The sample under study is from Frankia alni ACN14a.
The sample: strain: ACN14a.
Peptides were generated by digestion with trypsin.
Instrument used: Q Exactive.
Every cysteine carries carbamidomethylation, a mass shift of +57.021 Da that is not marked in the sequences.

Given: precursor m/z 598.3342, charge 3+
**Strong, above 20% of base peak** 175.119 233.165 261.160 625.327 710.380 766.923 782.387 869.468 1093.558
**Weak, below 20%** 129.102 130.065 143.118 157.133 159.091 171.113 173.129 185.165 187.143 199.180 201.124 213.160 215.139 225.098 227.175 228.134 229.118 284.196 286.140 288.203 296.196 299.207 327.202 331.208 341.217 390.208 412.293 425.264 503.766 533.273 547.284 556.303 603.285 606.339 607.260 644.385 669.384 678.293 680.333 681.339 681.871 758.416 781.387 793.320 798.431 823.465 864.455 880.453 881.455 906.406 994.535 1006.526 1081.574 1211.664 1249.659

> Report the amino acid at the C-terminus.
Arginine, symbol R.

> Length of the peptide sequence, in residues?
16 residues long.

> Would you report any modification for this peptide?
Negative.

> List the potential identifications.
FLLGLGVSHAELMHIR (99%)

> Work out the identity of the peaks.
a2	233.165
y14^2	766.923
b2	261.160
y13^2	710.380
y7	869.468
y9	1093.558
y11^2	625.327
y1	175.119
y9^2	547.284
y8	1006.526
y6	798.431
y8^2	503.766
y12^2	681.871
y5	669.384
y4	556.303
y3	425.264
internal-LG	171.113
internal-LL-CO	199.180
internal-GLG	228.134
y11	1249.659
internal-SH	225.098
internal-LGLG	341.217
internal-GLGV	327.202
internal-LG-CO	143.118
internal-LLG	284.196
y14-NH3^2	758.416
y2	288.203
internal-LL	227.175
y15^2	823.465
Apparently also in the isolation window: ISIVTFSDVGR/2 at m/z 597.33, with b2 201.124, y3 331.208, y6 680.333, y7 781.387, y8 880.453